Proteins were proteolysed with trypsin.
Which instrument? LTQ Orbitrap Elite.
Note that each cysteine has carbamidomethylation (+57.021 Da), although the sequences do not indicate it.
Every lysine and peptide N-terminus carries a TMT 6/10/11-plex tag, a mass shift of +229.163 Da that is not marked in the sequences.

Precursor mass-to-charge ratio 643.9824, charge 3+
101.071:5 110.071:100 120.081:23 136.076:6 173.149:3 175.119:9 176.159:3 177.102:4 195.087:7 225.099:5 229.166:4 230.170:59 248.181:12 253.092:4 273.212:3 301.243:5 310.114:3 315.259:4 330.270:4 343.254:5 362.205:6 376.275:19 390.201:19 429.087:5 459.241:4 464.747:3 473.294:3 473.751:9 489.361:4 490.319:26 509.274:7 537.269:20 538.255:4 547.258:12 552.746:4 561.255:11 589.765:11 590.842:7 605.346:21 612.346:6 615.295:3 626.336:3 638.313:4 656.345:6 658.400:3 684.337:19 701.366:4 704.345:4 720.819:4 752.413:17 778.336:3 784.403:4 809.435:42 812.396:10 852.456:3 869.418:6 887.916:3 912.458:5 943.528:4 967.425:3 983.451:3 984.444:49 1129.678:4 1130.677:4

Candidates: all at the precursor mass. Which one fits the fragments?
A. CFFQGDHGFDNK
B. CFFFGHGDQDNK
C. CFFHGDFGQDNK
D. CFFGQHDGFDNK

Candidate A.

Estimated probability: 0.99
Interpreted peaks: [(376.275, "y1"), (490.319, "y2"), (605.346, "y3"), (752.413, "y4"), (809.435, "y5"), (473.751, "y6^2"), (390.201, "b1"), (537.269, "b2"), (684.337, "b3"), (812.396, "b4"), (869.418, "b5"), (984.444, "b6"), (561.255, "b7^2"), (589.765, "b8^2"), (720.819, "b10^2"), (473.294, "y2-NH3"), (464.747, "y6-H2O^2"), (615.295, "y9-NH3^2"), (967.425, "b6-NH3"), (552.746, "b7-NH3^2"), (362.205, "a1"), (509.274, "a2"), (656.345, "a3"), (784.403, "a4"), (195.087, "internal HG"), (225.099, "internal DH-CO"), (253.092, "internal DH"), (310.114, "internal GDH"), (101.071, "Imm-Q"), (110.071, "Imm-H"), (120.081, "Imm-F"), (230.170, "intact tag")]